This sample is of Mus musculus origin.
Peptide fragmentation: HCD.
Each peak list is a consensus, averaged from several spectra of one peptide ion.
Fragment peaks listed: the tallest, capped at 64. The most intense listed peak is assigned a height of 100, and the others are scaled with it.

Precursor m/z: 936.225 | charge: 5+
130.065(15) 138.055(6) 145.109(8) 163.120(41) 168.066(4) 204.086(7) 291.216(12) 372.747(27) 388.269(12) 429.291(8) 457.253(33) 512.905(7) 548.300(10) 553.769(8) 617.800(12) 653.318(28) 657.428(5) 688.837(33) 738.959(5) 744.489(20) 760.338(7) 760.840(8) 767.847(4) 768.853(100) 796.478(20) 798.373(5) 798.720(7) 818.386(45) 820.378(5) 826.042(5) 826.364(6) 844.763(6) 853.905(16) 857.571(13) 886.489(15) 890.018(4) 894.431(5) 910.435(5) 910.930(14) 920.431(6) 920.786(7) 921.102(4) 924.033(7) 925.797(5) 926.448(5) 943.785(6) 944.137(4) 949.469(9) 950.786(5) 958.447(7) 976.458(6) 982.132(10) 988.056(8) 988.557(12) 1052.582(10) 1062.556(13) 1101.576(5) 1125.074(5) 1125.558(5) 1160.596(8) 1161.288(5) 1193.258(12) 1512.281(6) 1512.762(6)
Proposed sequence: (+144.10)-K(+144.10)VLDIPSK(+144.10)YDWS(+79.97)GAEES(+79.97)DDENAVC(+57.02)AAQNC(+57.02)QRPC(+57.02)K(+144.10) (confident, 98%)
Mods: an iTRAQ 4-plex tag on the N-terminus, an iTRAQ 4-plex tag on K1, an iTRAQ 4-plex tag on K8, phosphorylation on S12, phosphorylation on S17, carbamidomethylation on C24, carbamidomethylation on C29, carbamidomethylation on C33 and an iTRAQ 4-plex tag on K34 | Elemental formula: C179[13C]12H304N52[15N]4O70P2S3 | Matched intensity: 58% | Protein: Lysine-specific demethylase 5A (Kdm5a, Q3UXZ9) | Position in protein: 1587-1620 | Residues whose order the peaks leave open: K1-D4, P6-K8, W11-E15, E16-E20, N28-R31, P32-C33
Peak identities: 291.216 y1 | 548.300 y3 | 553.769 y7²⁺ | 617.800 y8²⁺ | 653.318 y9²⁺ | 688.837 y10²⁺ | 768.853 y11²⁺ | 512.905 y11³⁺ | 818.386 y12²⁺ | 853.905 y13²⁺ | 910.930 y14²⁺ | 744.489 b4 | 372.747 b4²⁺ | 857.571 b5 | 429.291 b5²⁺ | 657.428 b8²⁺ | 738.959 b9²⁺ | 796.478 b10²⁺ | 1101.576 b15²⁺ | 760.338 y11-NH3²⁺ | 924.033 b12-H3PO4²⁺ | 988.056 b14-H3PO4²⁺ | 1052.582 b15-H3PO4²⁺ | 145.109 cleaved tag | 760.840 y11-NH3²⁺+i | 988.557 b14-H3PO4²⁺+i